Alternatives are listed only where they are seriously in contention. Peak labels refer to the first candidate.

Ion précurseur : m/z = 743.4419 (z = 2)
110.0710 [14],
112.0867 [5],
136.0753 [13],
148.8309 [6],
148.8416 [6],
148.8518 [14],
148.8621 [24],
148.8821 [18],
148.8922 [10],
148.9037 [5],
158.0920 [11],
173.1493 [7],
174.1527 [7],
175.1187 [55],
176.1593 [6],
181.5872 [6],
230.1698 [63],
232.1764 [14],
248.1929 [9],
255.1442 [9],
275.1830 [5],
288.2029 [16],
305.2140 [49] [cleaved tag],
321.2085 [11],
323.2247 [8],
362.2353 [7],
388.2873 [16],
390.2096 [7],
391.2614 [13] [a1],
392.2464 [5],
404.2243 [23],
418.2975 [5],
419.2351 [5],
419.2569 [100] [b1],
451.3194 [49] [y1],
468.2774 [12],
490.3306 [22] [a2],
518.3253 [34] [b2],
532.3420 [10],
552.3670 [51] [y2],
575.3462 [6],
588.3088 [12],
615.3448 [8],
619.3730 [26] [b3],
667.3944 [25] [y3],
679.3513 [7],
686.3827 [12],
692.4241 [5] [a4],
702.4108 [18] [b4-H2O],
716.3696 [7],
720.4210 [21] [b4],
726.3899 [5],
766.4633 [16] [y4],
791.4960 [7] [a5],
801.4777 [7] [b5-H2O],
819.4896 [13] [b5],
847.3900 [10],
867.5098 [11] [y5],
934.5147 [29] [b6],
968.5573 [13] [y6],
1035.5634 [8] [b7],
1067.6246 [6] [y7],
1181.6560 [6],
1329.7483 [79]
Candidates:
1) [TMTpro]-NVTTVDTK[TMTpro] (99%)
PTMs: a TMTpro tag on the N-terminus and a TMTpro tag on K8
Formula: C52[13C]14H114N12[15N]4O21
Calculated monoisotopic mass: 1484.8696 Da
Precursor error: -0.2 ppm
Share of listed intensity explained: 47%
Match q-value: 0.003
Protein: Chloride intracellular channel protein 1 (Clic1, Q9Z1Q5)
Location: 42-49
Species: Mus musculus
Neutral mass: 1484.869 Da
Termini: one end was not made by the enzyme

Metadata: The sample was taken from Mus musculus. The sample: material: chondrocytes; extract: total protein (unenriched); fraction: 04. Enzymatic digestion was performed using trypsin. Instrument of acquisition: Orbitrap Fusion Lumos.